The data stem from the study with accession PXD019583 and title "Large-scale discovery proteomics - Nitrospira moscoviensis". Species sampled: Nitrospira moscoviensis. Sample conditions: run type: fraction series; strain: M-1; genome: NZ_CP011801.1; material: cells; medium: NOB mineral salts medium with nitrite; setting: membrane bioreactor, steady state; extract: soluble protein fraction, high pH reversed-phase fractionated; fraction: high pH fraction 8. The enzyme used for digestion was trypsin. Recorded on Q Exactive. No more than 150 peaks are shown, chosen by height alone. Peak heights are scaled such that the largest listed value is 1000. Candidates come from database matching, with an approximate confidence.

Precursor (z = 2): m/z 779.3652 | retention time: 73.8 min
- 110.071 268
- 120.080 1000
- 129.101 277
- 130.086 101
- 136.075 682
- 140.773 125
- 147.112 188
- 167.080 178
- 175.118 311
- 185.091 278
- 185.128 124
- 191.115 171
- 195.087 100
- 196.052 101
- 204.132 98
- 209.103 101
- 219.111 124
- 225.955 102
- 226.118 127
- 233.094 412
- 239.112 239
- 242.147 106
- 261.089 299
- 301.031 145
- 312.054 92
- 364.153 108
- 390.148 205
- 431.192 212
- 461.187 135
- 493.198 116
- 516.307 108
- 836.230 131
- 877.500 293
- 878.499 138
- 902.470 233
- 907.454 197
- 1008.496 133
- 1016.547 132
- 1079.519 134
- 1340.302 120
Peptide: EMFAATFDELQQK - secure, 99%
Elemental formula: C69H104N16O23S
Mass error: -1.4 ppm
Share of listed intensity explained: 39%
Bond coverage: 6 of 12
From protein: Chromosome partition protein Smc (smc, A0A0K2G869)
Residues: 1068-1080
Protein's organism: Nitrospira moscoviensis
Stretches of unproven order: E1-M2, F3-A4, F7-E9, L10-Q12
Assignments: {"120.080": "F immonium", "129.101": "y1-H2O", "130.086": "y1-NH3", "147.112": "y1", "233.094": "a2", "261.089": "b2", "390.148": "b3-H2O", "461.187": "b4-H2O", "516.307": "y4", "907.454": "y7", "1008.496": "y8", "1079.519": "y9"}